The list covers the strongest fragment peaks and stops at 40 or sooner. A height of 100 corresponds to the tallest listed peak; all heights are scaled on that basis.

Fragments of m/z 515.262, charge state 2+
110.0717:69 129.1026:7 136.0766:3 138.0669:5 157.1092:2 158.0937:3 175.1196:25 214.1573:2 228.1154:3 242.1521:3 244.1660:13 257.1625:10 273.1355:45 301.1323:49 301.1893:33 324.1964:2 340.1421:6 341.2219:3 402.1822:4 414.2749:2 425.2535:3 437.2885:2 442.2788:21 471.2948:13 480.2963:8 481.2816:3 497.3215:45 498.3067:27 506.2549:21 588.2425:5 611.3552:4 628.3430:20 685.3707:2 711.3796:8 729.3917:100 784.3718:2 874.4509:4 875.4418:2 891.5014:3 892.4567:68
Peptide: HYTGEPVAR, 99%
Modified residues: none | Explained intensity: 69% | Backbone bonds with an ion: 6 of 8 | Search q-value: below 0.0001 | Taxon: Nitratidesulfovibrio vulgaris | Precursor neutral mass: 1028.509 Da | Order not fixed by the main ion series: G4-E5, P6-V7
Annotation:
  110.0717 immonium H
  136.0766 immonium Y
  157.1092 y1-H2O
  158.0937 y1-NH3
  175.1196 y1
  273.1355 a2
  301.1323 b2
  402.1822 b3
  425.2535 y4-NH3
  442.2788 y4
  506.2549 prec-H2O 2+
  588.2425 b5
  628.3430 y6
  711.3796 y7-H2O
  729.3917 y7
  784.3718 b7
  874.4509 y8-H2O
  892.4567 y8

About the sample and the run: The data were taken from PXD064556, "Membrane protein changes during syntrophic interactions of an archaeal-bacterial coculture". Organisms in this study: Nitratidesulfovibrio vulgaris str. Hildenborough and Methanococcus maripaludis S2. Sample details: material: whole cells; medium: CCMA medium, anaerobic, 37 °C; time: stationary phase. Digest: trypsin. Setup: Orbitrap Exploris 480, HCD.